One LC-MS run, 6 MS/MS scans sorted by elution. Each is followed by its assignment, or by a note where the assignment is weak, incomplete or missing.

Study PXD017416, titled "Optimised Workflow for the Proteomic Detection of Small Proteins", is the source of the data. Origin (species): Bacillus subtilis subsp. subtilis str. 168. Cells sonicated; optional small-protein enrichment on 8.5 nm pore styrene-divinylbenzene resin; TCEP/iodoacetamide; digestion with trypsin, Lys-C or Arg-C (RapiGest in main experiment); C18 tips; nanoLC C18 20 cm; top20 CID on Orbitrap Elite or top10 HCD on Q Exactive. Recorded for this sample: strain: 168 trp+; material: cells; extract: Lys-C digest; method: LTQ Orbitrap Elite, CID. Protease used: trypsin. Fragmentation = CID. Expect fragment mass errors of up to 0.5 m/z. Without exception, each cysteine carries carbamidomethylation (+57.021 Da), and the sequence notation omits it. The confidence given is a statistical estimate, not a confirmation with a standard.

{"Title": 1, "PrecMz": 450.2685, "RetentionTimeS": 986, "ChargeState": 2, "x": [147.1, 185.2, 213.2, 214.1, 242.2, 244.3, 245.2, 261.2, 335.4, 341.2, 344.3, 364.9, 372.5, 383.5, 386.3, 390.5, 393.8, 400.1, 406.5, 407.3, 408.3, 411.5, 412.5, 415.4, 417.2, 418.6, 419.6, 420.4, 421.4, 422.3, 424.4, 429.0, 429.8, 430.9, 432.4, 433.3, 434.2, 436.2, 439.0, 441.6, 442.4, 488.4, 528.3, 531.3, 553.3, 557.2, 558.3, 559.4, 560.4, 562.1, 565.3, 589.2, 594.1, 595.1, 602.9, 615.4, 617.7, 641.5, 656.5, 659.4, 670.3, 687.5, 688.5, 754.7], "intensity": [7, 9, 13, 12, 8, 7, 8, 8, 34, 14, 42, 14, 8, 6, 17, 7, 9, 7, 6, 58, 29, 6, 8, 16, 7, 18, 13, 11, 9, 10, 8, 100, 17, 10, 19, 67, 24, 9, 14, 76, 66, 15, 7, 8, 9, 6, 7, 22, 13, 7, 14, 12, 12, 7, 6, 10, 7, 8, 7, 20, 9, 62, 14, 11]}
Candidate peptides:
1) LVQAGANVK: 80%
Observed mass: 898.522 Da
Annotation: 147.1 [y1+], 185.2 [a2+], 213.2 [b2+], 341.2 [b3+], 344.3 [y7++], 393.8 [y8++], 412.5 [b4+], 441.6 [parent-H2O++], 488.4 [y5+], 559.4 [y6+], 687.5 [y7+], 688.5 [y7+ iso1]

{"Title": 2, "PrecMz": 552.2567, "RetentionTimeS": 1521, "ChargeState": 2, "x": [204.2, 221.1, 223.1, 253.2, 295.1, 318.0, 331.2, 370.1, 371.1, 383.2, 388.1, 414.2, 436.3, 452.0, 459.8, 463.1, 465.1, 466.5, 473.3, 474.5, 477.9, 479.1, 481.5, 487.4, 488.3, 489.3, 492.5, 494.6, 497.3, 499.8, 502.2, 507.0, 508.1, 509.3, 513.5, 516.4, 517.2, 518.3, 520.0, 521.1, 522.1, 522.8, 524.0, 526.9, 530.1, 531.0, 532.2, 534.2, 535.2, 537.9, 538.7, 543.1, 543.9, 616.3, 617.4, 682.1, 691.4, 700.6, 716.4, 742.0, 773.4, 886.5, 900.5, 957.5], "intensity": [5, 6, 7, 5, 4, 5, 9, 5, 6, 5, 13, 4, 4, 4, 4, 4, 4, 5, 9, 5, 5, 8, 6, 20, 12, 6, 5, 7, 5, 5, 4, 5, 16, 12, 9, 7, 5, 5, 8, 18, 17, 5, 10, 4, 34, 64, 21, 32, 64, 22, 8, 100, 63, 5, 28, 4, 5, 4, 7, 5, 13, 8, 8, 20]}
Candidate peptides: no peptide assigned
Observed mass: 1102.499 Da

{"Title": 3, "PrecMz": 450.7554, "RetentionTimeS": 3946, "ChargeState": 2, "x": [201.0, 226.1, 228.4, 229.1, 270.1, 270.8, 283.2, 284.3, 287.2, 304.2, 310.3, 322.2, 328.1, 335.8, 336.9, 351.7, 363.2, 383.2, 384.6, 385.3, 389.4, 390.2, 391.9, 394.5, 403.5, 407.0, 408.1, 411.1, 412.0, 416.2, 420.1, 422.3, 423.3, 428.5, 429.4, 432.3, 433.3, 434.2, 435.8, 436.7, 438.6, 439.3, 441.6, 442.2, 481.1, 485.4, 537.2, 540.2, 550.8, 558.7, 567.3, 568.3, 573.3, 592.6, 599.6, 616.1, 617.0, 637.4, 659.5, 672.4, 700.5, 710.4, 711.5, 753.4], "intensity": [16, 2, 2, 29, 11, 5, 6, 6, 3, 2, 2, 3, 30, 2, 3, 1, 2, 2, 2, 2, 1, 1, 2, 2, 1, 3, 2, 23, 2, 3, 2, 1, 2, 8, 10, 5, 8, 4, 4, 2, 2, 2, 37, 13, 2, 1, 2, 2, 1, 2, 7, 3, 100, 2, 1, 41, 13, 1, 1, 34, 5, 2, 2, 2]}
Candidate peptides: no confident match
Observed mass: 899.496 Da

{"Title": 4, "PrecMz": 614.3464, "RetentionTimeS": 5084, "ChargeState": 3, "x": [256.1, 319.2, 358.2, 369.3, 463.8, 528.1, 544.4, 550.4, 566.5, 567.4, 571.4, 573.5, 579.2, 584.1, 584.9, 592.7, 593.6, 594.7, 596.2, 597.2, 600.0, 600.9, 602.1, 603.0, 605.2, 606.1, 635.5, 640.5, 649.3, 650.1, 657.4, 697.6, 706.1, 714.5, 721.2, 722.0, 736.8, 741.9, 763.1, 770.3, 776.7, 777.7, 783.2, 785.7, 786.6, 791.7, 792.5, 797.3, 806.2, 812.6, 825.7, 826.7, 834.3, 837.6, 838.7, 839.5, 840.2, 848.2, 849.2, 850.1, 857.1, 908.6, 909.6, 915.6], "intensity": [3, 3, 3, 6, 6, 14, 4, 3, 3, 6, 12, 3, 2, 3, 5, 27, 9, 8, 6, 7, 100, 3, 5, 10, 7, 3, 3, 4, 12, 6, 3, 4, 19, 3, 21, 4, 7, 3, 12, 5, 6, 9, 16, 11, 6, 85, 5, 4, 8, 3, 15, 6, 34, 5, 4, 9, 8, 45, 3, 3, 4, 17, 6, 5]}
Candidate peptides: unidentified
Observed mass: 1840.017 Da

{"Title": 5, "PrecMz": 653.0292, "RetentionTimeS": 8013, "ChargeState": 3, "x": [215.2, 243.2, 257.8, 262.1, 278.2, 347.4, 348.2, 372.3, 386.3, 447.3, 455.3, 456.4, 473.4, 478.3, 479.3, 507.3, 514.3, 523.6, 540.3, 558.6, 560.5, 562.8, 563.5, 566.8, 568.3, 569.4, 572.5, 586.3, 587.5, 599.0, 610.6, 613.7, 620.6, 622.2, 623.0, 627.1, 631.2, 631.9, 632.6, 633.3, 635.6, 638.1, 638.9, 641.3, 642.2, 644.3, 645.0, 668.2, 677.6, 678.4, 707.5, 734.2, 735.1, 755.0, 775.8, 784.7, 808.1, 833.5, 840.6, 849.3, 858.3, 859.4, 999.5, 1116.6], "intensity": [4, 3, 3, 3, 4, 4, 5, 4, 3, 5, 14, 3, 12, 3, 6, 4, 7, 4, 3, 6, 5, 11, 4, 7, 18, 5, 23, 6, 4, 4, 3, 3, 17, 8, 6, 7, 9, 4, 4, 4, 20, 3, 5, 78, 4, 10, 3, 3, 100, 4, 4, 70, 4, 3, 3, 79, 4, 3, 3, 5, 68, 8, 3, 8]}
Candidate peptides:
1) ELFTLNDGLDVLIPRGGK: 99%
Protein match: Gamma-glutamyl phosphate reductase (proA, P39821)
Observed mass: 1956.066 Da
Order taken from the database: E1-L2, G8-I13, P14-K18
Annotation: 215.2 [a2+], 372.3 [b3-H2O+], 473.4 [b4-H2O+], 514.3 [y5+], 562.8 [y11++], 572.5 [y16+++], 586.3 [b5-H2O+], 620.6 [y12++], 677.6 [y13++], 734.2 [y14++], 784.7 [y15++], 833.5 [b7+], 858.3 [y16++]

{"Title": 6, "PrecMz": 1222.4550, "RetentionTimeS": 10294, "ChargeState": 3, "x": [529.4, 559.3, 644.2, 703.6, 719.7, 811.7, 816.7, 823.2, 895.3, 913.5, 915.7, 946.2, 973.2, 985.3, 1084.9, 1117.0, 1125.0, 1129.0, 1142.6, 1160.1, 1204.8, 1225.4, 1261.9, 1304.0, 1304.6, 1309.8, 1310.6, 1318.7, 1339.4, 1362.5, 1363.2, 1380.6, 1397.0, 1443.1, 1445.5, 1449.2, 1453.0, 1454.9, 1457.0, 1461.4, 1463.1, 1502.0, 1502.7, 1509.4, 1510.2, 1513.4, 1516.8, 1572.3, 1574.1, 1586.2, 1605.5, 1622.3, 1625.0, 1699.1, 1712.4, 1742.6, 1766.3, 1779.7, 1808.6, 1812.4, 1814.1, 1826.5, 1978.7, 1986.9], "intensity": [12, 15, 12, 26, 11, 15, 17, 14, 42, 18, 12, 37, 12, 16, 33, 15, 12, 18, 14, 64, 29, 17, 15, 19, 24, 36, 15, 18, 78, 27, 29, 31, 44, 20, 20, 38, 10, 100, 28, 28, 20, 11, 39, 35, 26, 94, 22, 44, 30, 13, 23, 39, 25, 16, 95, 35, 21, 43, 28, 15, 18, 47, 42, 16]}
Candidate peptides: no peptide assigned
Observed mass: 3664.343 Da